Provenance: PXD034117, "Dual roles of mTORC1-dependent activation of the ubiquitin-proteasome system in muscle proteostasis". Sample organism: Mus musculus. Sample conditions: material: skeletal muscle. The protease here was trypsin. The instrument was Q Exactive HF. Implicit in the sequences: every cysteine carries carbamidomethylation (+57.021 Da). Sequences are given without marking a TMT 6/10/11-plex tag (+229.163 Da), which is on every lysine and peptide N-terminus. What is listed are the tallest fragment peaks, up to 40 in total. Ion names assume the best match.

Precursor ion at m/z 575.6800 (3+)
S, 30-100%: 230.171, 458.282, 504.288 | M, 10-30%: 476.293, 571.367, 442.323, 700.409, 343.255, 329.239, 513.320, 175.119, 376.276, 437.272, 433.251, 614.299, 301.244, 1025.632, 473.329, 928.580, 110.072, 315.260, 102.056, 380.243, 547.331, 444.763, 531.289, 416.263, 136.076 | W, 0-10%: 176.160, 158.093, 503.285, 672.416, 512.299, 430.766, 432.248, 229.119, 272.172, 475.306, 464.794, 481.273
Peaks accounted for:
y1 +R 175.119
y2 +P 272.172
y5^2+ +TTK 416.263
y6 +P 928.580
y6^2+ 464.794
y7 +P 1025.632
y7^2+ 513.320
b1 +L 343.255
b2 +V 442.323
b3 +E 571.367
b4 +E 700.409
y1-NH3 158.093
a1 315.260
a4 672.416
immonium E 102.056
tag ion 230.171
What it could be: {"LVEEPPTTKPR": 0.90}
Mods: only the fixed ones | Calculated mass: 1724.0238 Da | Precursor error: -3.3 ppm | Intensity explained: 48% | Source protein: Ras-related protein Rab-32 (Rab32, Q9CZE3) | Residues whose order the peaks leave open: T7-K9